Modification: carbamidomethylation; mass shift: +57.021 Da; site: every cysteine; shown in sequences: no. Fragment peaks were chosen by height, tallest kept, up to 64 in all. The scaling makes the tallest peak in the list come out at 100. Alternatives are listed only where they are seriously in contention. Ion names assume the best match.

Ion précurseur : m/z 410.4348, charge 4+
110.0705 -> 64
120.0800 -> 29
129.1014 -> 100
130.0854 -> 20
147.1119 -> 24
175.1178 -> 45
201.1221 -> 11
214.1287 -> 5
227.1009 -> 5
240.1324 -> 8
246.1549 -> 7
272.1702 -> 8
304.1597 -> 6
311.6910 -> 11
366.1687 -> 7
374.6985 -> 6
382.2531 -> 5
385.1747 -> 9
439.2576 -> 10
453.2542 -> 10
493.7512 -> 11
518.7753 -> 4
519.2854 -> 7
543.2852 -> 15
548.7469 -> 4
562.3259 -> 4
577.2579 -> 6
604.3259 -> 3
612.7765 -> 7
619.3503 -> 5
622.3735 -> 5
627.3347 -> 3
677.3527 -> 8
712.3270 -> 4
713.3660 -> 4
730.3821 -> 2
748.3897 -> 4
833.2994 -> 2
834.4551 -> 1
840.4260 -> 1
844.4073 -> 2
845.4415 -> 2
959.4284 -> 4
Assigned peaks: 175.1178 y1, 519.2854 y4, 713.3660 y6, 844.4073 y7, 959.4284 y8, 548.7469 y9(2+), 366.1687 y9(3+), 577.2579 y10(2+), 385.1747 y10(3+), 612.7765 y11(2+), 110.0705 imm H
Interpretation: EGDLAGHDMGHESKR (very high)
Calculated mass: 1637.7216 Da | Error: -7.0 ppm | Taxon: Homo sapiens | Stretches of unproven order: E1-L4, G10-H11, E12-K14

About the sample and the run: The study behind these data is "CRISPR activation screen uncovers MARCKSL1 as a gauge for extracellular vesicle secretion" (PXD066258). Biological source: Homo sapiens. The proteins were cleaved with trypsin. Fragmentation technique: HCD.